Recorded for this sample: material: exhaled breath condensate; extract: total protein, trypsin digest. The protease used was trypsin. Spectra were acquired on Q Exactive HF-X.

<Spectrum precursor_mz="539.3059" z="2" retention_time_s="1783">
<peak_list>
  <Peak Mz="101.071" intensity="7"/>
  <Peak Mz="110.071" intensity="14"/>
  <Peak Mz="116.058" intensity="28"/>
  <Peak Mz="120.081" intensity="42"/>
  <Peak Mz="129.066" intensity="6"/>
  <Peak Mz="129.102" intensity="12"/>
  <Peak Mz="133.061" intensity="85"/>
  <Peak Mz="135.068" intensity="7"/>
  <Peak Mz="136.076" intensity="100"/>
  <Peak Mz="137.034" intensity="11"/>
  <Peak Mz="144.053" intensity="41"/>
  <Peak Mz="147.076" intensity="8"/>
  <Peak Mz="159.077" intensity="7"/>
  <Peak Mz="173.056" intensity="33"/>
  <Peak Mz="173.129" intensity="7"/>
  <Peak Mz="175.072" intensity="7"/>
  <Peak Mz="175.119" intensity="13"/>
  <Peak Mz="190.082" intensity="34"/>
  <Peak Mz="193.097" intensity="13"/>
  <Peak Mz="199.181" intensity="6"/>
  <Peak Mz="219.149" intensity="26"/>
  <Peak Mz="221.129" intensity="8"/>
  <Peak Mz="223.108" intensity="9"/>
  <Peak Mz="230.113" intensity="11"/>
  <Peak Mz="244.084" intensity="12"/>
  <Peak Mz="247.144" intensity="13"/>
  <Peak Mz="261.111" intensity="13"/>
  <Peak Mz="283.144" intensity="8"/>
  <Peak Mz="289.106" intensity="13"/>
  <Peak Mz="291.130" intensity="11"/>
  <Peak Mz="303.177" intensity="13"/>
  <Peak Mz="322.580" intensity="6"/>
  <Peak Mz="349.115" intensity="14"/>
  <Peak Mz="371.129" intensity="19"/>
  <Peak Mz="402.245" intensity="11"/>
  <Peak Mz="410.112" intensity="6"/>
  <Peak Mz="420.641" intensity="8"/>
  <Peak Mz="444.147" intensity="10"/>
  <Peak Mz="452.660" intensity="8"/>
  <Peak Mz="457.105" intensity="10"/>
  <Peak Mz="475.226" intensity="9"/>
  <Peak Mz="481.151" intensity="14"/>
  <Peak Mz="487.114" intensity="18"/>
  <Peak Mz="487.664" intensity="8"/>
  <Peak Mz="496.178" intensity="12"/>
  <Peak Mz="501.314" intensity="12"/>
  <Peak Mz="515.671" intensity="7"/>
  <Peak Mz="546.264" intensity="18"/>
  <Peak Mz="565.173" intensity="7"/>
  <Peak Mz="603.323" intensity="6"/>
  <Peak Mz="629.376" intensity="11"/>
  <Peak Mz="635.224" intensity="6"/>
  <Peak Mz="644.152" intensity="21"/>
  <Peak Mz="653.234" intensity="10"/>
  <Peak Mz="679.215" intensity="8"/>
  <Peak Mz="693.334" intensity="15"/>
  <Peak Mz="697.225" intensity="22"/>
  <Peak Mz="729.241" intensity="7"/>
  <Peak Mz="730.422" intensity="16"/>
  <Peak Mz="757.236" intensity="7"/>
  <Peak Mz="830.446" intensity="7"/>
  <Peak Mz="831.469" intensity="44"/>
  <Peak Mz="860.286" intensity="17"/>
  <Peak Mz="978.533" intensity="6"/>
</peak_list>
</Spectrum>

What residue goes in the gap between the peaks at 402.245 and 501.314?
Gap 99.069: valine (V), residue mass 99.068.

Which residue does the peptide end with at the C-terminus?
R (arginine).

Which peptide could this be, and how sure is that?
VFTTQVAGVR
Confidence: high
Not ruled out: none

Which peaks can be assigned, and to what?
immonium Q: 101.07
immonium F: 120.08
y1+: 175.12
a2+: 219.15
b2+: 247.14
y4+: 402.25
y5+: 501.31
y6+: 629.38
y7+: 730.42
y8+: 831.47
y9+: 978.53